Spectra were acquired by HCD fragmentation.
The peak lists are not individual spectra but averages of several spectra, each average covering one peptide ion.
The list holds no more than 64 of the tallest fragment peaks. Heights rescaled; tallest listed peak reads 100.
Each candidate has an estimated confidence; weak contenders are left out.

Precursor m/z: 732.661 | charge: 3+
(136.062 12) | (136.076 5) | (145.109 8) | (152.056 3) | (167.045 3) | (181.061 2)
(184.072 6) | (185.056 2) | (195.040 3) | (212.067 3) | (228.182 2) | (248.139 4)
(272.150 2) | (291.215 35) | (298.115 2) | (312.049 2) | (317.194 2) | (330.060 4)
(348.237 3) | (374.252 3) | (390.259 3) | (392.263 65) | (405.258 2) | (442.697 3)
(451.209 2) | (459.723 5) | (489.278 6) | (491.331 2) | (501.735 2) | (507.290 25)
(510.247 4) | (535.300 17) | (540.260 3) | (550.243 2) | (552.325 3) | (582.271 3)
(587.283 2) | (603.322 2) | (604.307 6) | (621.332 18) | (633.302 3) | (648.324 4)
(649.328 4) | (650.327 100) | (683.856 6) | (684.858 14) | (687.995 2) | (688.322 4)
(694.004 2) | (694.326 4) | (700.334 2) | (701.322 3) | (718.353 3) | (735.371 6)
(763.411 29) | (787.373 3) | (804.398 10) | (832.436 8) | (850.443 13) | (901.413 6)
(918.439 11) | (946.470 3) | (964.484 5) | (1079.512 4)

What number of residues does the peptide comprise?
It contains 16 residues.

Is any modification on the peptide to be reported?
Yes. Present: an iTRAQ 4-plex tag on the N-terminus, phosphorylation on S11 and an iTRAQ 4-plex tag on K16.

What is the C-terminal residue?
K (lysine).

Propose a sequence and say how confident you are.
- (+144.10)-LYNDLSNDTNS(+79.97)NNDTK(+144.10)	98%

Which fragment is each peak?
ion	m/z
imm(Y)	136.076
tag ion	145.109
y1	291.215
y2-H2O	374.252
y2	392.263
y7-H3PO4²⁺	459.723
y3-H2O	489.278
y3	507.290
y8-H3PO4²⁺	510.247
b3	535.300
y4-H2O	603.322
y4-NH3	604.307
y4	621.332
b4-NH3	633.302
b4	650.327
y5-NH3	718.353
y5	735.371
b5	763.411
y6-H3PO4	804.398
b6-H2O	832.436
b6	850.443
y7-H3PO4	918.439
b7-H2O	946.470
b7	964.484
b8	1079.512

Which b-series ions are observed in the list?
b3, b4, b5, b6, b7 and b8.

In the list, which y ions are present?
y1, y2, y3, y4 and y5.